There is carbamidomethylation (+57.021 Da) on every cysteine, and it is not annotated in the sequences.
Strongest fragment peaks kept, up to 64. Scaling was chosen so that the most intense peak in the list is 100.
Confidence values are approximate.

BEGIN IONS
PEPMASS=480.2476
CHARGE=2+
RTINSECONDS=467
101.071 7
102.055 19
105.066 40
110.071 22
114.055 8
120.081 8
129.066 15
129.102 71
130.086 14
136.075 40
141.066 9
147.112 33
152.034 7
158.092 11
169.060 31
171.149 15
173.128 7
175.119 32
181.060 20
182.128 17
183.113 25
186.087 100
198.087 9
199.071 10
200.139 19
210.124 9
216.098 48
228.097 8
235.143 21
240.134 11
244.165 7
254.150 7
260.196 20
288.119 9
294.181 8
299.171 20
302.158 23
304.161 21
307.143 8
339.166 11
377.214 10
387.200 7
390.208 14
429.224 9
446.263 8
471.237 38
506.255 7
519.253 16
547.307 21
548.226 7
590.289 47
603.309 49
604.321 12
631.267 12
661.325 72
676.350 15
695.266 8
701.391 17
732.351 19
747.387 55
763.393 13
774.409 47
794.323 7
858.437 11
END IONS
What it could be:
* GQLAAEQSR (prob. 99%)
Molecular formula: C38H66N14O15 | Matched intensity: 31% | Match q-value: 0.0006 | Neutral mass: 958.481 Da | Order not shown by the fragments: G1-Q2, Q7-S8
Fragment matches:
- 101.071: Imm-Q
- 102.055: Imm-E
- 158.092: a2
- 169.060: b2-NH3
- 175.119: y1
- 186.087: b2
- 299.171: b3
- 390.208: y3
- 519.253: y4
- 590.289: y5
- 661.325: y6
- 774.409: y7

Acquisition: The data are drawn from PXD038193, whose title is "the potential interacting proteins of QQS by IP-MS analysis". Source species: Arabidopsis thaliana. Conditions of this sample: material: anthers; time: flower stage 12-15; genotype: wild type; extract: anti-FLAG immunoprecipitation. Proteolytic enzyme: trypsin. Instrument: LTQ; fragmentation: HCD.